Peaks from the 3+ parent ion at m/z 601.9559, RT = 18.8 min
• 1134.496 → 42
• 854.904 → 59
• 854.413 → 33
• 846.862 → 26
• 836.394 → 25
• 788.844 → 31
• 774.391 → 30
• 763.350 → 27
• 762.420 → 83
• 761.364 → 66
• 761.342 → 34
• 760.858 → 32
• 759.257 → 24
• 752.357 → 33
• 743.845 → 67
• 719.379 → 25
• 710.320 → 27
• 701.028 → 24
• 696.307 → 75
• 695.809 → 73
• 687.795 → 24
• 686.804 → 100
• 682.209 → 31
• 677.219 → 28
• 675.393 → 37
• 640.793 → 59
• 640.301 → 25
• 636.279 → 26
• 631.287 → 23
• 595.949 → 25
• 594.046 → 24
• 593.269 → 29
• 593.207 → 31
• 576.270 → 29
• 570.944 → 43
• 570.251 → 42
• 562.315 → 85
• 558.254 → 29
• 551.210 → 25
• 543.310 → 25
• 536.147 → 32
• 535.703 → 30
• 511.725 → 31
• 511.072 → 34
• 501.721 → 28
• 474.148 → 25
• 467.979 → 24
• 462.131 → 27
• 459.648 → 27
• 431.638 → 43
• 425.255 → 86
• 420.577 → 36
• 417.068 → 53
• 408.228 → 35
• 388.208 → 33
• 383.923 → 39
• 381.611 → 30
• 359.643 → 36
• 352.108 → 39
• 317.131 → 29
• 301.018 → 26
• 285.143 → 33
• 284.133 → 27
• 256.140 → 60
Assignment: PWLQQDNC(+57.02)SLHHLR
Probability correct: 90%
Calculated mass: 1802.8635 Da; Mass error: -9.7 ppm; Matched intensity: 32%; Cleavages seen: 7 of 13; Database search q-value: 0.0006; Neutral mass: 1802.846 Da; Termini: one end was not made by the enzyme
Assigned peaks: 425.255 (y3+), 562.315 (y4+), 675.393 (y5+), 762.420 (y6+), 576.270 (y9++), 640.301 (y10++), 760.858 (y12++), 284.133 (b2+), 408.228 (y3-NH3+), 1134.496 (y9-NH3+), 631.287 (y10-H2O++), 695.809 (y11-NH3++), 752.357 (y12-NH3++), 256.140 (a2+), 595.949 (precursor-H2O+++), 696.307 (y11-NH3++ isotope)

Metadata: Recorded for this sample: organism: Macaca fascicularis; material: sperm. Protease for the digest: trypsin. MS instrument: timsTOF Pro.